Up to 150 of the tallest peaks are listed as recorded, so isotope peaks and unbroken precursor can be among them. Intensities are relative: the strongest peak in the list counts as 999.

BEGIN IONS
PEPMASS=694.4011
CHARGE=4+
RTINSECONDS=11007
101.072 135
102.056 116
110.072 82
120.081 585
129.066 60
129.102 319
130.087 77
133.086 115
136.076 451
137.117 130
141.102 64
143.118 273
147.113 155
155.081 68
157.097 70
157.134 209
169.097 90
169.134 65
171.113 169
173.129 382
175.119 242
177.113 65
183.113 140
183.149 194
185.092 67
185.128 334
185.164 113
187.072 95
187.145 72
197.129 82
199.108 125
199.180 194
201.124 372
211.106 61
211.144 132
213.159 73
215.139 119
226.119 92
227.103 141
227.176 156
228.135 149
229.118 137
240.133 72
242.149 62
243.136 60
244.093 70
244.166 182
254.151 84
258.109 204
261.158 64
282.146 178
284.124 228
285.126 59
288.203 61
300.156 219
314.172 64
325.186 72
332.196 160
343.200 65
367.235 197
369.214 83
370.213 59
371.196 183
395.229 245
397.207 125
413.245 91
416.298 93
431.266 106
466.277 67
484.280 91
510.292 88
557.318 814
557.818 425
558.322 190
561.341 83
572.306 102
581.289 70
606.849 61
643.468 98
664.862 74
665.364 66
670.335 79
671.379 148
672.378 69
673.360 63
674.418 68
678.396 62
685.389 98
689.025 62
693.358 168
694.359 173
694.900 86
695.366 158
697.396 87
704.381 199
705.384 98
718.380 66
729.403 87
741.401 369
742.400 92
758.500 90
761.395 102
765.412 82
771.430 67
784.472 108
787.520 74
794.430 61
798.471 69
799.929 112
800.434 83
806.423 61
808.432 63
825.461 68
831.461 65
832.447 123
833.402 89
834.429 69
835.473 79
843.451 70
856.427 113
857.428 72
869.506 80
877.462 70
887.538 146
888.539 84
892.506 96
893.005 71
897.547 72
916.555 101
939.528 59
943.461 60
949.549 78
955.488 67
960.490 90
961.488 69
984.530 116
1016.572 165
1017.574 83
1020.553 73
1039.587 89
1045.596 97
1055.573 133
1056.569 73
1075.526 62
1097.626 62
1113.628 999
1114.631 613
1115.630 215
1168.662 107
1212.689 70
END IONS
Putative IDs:
1. (-17.03)-QVALADAILINKTDLVPEEDVKKLR (0.99)
Elemental formula: C124H212N32O39
Precursor mass error: +5.9 ppm
Bond coverage: 17 of 24
Observed mass: 2773.575 Da
Residues whose order the peaks leave open: Q1-V2, A5-D6, A7-I8, T13-L15, V21-K22
Annotated peaks: 101.072 immonium Q | 102.056 immonium E | 175.119 y1 | 183.113 a2 | 211.106 b2 | 254.151 a3 | 258.109 ADA internal | 282.146 b3 | 288.203 y2 | 300.156 LAD internal | 343.200 DVK internal | 367.235 a4 | 371.196 ALAD internal | 395.229 b4 | 416.298 y3 | 557.318 y9 2+ | 557.818 y9 2+ 13C | 558.322 y9 2+ 13C2 | 581.289 b6 | 606.849 y10 2+ | 643.468 y5 | 758.500 y6 | 765.412 b8 | 771.430 y13 2+ | 835.473 y14 2+ | 869.506 y7-H2O | 887.538 y7 | 888.539 y7 13C | 892.506 y15 2+ | 893.005 y15 2+ 13C | 1016.572 y8 | 1017.574 y8 13C | 1097.626 y19 2+ | 1113.628 y9 | 1114.631 y9 13C | 1115.630 y9 13C2 | 1212.689 y10

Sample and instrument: The origin of the sample is Homo sapiens. Experimental condition: material: breast tumour tissue (FFPE) spiked with super-SILAC mix. Peptides were produced with trypsin as the protease. Acquired with HCD fragmentation.